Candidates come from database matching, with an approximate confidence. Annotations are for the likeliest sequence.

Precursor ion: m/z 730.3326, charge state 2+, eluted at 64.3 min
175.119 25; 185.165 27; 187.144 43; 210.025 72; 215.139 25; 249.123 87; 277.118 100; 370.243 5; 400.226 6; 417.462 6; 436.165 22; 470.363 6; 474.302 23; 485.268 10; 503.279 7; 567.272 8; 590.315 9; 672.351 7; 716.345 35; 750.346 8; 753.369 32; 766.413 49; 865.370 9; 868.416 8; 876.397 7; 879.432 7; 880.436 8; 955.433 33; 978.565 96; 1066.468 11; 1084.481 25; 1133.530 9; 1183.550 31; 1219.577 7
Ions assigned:
503.279,y4
590.315,y5 +S
753.369,y6 +Y
868.416,y7 +D
955.433,y8 +S
1084.481,y9 +E
1183.550,y10 +V
277.118,b2 +FE
370.243,y3-H2O
485.268,y4-H2O
1066.468,y9-H2O
249.123,a2
Peptide: FEVESDYSDQIK
Conf.: 99%
Molecular formula: C64H94N14O25
Theoretical neutral mass: 1458.6515 Da
Precursor mass error: -0.6 ppm
Intensity explained: 41%
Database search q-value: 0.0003
Protein match: Protein Z-dependent protease inhibitor isoform X1 (LOC106596263, A0A1S3QUH2)
Position in protein: 131-142
Organism: Salmo salar
Precursor neutral mass: 1458.651 Da

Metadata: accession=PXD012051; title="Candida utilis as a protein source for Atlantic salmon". The sample was taken from Salmo salar. Plasma diluted to 40 µg protein, in-solution trypsin digestion, ZipTip C18 cleanup; nanoLC on 50 cm Acclaim PepMap C18 coupled to Q Exactive, DDA top-10 HCD, label-free MS1 quantification with MaxQuant. Sample conditions: material: blood plasma. For digestion, trypsin was used. Spectra from Q Exactive.